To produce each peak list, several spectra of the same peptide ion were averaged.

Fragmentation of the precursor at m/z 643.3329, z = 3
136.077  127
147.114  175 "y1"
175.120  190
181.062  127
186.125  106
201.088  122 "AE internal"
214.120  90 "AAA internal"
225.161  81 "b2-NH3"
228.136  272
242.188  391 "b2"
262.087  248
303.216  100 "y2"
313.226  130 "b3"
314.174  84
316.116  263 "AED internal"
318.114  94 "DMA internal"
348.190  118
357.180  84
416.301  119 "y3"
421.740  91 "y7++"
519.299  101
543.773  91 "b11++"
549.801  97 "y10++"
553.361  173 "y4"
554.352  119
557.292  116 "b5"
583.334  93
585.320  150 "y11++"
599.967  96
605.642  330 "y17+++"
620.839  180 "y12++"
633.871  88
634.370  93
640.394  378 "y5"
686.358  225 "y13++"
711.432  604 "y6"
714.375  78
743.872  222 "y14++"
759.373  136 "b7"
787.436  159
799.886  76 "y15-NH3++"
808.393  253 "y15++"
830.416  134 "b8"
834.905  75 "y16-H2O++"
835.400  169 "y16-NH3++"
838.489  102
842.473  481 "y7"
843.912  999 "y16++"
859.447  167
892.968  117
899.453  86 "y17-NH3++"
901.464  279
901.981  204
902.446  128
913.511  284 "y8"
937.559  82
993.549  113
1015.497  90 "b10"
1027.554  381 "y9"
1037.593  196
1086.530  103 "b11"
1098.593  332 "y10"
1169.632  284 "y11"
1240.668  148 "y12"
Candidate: LKAEDMAAANAMASHLRK
Confidence: confident
Close rivals: nothing close
Modified residues: none; Molecular formula: C80H138N26O25S2; Intensity explained: 70%; From protein: Cysteine--tRNA ligase (cysS, P21888); Position in protein: 369-386; Organism: Escherichia coli

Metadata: Sample organism: Escherichia coli. The data were collected using HCD fragmentation.